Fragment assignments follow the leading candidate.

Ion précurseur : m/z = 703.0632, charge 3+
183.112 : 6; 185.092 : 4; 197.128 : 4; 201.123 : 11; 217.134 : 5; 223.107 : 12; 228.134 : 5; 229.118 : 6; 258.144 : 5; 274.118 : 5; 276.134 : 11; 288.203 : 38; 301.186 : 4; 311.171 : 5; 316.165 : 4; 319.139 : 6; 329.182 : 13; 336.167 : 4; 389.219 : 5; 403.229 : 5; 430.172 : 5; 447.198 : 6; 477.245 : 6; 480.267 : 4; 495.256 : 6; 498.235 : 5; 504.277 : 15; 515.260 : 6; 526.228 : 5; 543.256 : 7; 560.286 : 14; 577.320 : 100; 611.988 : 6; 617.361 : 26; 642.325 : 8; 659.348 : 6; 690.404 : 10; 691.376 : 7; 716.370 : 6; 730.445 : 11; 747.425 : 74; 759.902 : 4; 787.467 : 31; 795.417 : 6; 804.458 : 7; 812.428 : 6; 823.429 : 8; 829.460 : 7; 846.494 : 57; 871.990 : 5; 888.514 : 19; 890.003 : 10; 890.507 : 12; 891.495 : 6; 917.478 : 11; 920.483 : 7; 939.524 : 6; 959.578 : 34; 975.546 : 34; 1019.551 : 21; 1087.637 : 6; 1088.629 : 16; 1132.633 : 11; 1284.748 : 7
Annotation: b3 at 228.134 | int GVT at 258.144 | y2 at 288.203 | a4 at 301.186 | b4-18 at 311.171 | b4 at 329.182 | y3 at 403.229 | int PGPKD at 495.256 | y4 at 504.277 | y5 at 617.361 | b8-17 at 691.376 | y6 at 730.445 | y7 at 787.467 | y15-17^2 at 804.458 | b9 at 823.429 | y8 at 888.514 | y17^2 at 890.003 | y17^2 13C at 890.507 | b10 at 920.483 | y9 at 975.546 | b11 at 1019.551 | y10 at 1088.629 | b12 at 1132.633 | y12 at 1284.748
Ranking:
* AGVTPGPKDPVLSTGLLTDLR - 99%
PTMs: none
Chemical formula: C93H159N25O30
Calculated mass: 2106.1685 Da
Precursor mass error: -0.3 ppm
Explained intensity: 39%
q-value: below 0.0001
Protein: AMP-dependent synthetase/ligase domain-containing protein (CTHT_0028540, G0S7R4)
Location: 443-463
Taxon: Chaetomium thermophilum
Observed mass: 2106.168 Da

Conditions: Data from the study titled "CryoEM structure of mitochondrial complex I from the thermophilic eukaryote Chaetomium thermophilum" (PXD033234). The specimen is from Thermochaetoides thermophila. Sample details: material: purified mitochondrial complex I. The protease here was trypsin. Instrument = Orbitrap Fusion Lumos; fragmentation = HCD.